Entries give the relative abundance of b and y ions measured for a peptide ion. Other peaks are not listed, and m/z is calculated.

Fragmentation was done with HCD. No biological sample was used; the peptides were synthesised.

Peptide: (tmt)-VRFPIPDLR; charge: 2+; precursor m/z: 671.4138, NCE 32
    175.119(9) <y1>
    288.203(100) <y2>
    485.340(3) <b2>
    527.816(3) <b7++>
    632.408(2) <b3>
    710.420(2) <y6>
    842.545(2) <b5>
    857.488(2) <y7>
    1054.625(83) <b7>
    1167.709(2) <b8>

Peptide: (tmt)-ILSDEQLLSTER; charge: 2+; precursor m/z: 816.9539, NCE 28
    175.119(61) <y1>
    304.162(7) <y2>
    343.254(100) <b1>
    405.209(8) <y3>
    456.338(51) <b2>
    492.241(15) <y4>
    543.370(15) <b3>
    605.325(9) <y5>
    658.397(80) <b4>
    718.409(7) <y6>
    787.440(22) <b5>
    846.468(24) <y7>
    915.498(25) <b6>
    975.511(68) <y8>
    1028.583(22) <b7>
    1090.537(11) <y9>
    1141.667(24) <b8>
    1177.570(33) <y10>
    1228.699(9) <b9>
    1290.654(56) <y11>
    1458.789(12) <b11>

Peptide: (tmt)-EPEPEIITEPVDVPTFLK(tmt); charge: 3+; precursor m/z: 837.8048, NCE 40
    359.213(29) <b1>
    376.276(52) <y1>
    417.768(3) <y5++>
    456.266(4) <b2>
    489.360(29) <y2>
    585.308(54) <b3>
    636.428(19) <y3>
    682.361(3) <b4>
    737.476(13) <y4>
    811.404(100) <b5>
    834.529(74) <y5>
    924.488(46) <b6>
    933.597(7) <y6>
    1037.572(10) <b7>
    1048.624(6) <y7>
    1138.619(5) <b8>
    1244.745(6) <y9>
    1267.662(8) <b9>

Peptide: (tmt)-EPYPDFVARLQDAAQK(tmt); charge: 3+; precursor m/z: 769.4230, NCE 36
    359.213(89) <b1>
    376.276(27) <y1>
    456.266(6) <b2>
    504.334(12) <y2>
    575.371(10) <y3>
    579.843(2) <y8++>
    615.362(3) <y9++>
    619.329(19) <b3>
    646.409(53) <y4>
    652.845(6) <b9++>
    664.896(3) <y10++>
    709.388(1) <b10++>
    738.430(68) <y11++>
    761.435(13) <y5>
    773.417(4) <b11++>
    795.944(4) <y12++>
    830.930(43) <b12++>
    831.409(69) <b5>
    844.470(32) <y13++>
    866.449(2) <b13++>
    889.494(9) <y6>
    901.967(2) <b14++>
    926.002(6) <y14++>
    974.528(100) <y15++>
    978.477(14) <b6>
    1002.578(11) <y7>
    1077.545(10) <b7>
    1148.583(3) <b8>
    1229.716(1) <y9>
    1304.684(2) <b9>
    1687.933(2) <y13>

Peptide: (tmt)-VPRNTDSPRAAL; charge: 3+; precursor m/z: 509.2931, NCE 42
    132.102(23) <y1>
    203.139(12) <y2>
    291.700(21) <b3++>
    329.239(100) <b1>
    348.721(4) <b4++>
    399.245(6) <b5++>
    426.291(2) <b2>
    430.277(3) <y4>
    456.759(83) <b6++>
    500.275(38) <b7++>
    527.330(22) <y5>
    548.801(8) <b8++>
    582.393(1) <b3>
    599.320(10) <y11++>
    614.362(55) <y6>
    729.389(11) <y7>
    830.437(5) <y8>
    912.510(1) <b6>
    944.480(6) <y9>
    1096.595(1) <b8>

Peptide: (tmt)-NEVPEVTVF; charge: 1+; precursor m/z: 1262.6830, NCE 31
    265.155(1) <y2>
    344.213(9) <b1>
    473.256(89) <b2>
    572.324(100) <b3>
    669.377(4) <b4>
    691.366(4) <y6>
    798.419(32) <b5>
    897.488(25) <b6>
    998.536(19) <b7>
    1097.604(11) <b8>

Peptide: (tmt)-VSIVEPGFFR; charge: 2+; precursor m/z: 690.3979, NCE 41
    175.119(37) <y1>
    322.187(6) <y2>
    329.239(29) <b1>
    416.271(43) <b2>
    469.256(3) <y3>
    526.277(3) <y4>
    529.355(43) <b3>
    623.330(100) <y5>
    628.423(38) <b4>
    752.373(5) <y6>
    757.466(42) <b5>
    851.441(9) <y7>
    854.518(3) <b6>
    911.540(13) <b7>
    964.525(6) <y8>
    1051.557(26) <y9>
    1058.608(3) <b8>

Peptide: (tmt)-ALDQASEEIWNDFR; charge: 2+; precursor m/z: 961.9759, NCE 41
    175.119(24) <y1>
    301.207(36) <b1>
    322.187(100) <y2>
    414.291(12) <b2>
    437.214(3) <y3>
    529.318(50) <b3>
    551.257(3) <y4>
    657.377(18) <b4>
    728.414(11) <b5>
    737.337(5) <y5>
    815.446(6) <b6>
    850.421(7) <y6>
    944.489(11) <b7>
    979.463(4) <y7>
    1073.531(16) <b8>
    1108.506(1) <y8>
    1186.615(3) <b9>
    1195.538(3) <y9>
    1266.575(3) <y10>
    1394.634(5) <y11>
    1509.661(2) <y12>
    1622.745(1) <y13>

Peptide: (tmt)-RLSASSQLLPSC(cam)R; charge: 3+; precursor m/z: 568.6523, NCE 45
    175.119(53) <y1>
    193.639(9) <b1++>
    250.181(1) <b2++>
    260.121(10) <y4++>
    293.697(4) <b3++>
    329.216(2) <b4++>
    335.150(8) <y2>
    372.732(7) <b5++>
    386.271(8) <b1>
    416.248(14) <b6++>
    422.182(22) <y3>
    480.277(45) <b7++>
    499.355(2) <b2>
    519.234(100) <y4>
    536.819(7) <b8++>
    586.387(3) <b3>
    593.361(1) <b9++>
    632.318(29) <y5>
    657.424(3) <b4>
    744.457(4) <b5>
    745.403(16) <y6>
    765.419(1) <b12++>
    831.489(19) <b6>
    873.461(3) <y7>
    959.547(26) <b7>
    1047.525(2) <y9>
    1072.631(4) <b8>
    1205.594(2) <y11>

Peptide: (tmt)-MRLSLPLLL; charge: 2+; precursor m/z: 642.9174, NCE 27
    132.102(1) <y1>
    245.186(12) <y2>
    415.760(5) <b5++>
    455.323(8) <y4>
    464.286(5) <b6++>
    520.828(32) <b7++>
    577.370(100) <b8++>
    830.512(6) <b5>
    1040.649(7) <b7>

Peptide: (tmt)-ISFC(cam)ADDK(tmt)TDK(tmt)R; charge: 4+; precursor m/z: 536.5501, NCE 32
    175.119(4) <y1>
    266.692(100) <y2++>
    324.206(1) <y3++>
    343.254(3) <b1>
    369.241(28) <y5+++>
    407.584(32) <y6+++>
    430.286(3) <b2>
    445.926(1) <y7+++>
    553.358(2) <y5++>
    577.355(5) <b3>
    600.982(6) <y11+++>
    610.872(1) <y6++>
    657.027(8) <b11+++>
    668.385(2) <y7++>
    698.371(1) <b8++>
    703.904(2) <y8++>
    737.385(2) <b4>
    783.919(1) <y9++>
    806.408(51) <b10++>
    900.969(2) <y11++>
    923.449(10) <b6>
    1038.476(8) <b7>

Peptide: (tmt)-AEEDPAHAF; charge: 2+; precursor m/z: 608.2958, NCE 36
    166.086(2) <y1>
    237.123(2) <y2>
    301.207(4) <b1>
    374.182(11) <y3>
    430.250(8) <b2>
    490.238(9) <b7++>
    525.756(2) <b8++>
    542.272(5) <y5>
    559.292(11) <b3>
    674.319(100) <b4>
    771.372(19) <b5>
    842.409(95) <b6>

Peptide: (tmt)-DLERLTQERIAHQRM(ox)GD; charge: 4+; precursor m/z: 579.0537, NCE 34
    345.197(100) <b1>
    372.216(67) <b4++>
    457.591(67) <b9+++>
    458.281(33) <b2>
    564.651(67) <b12+++>
    587.324(33) <b3>
    607.337(33) <b13+++>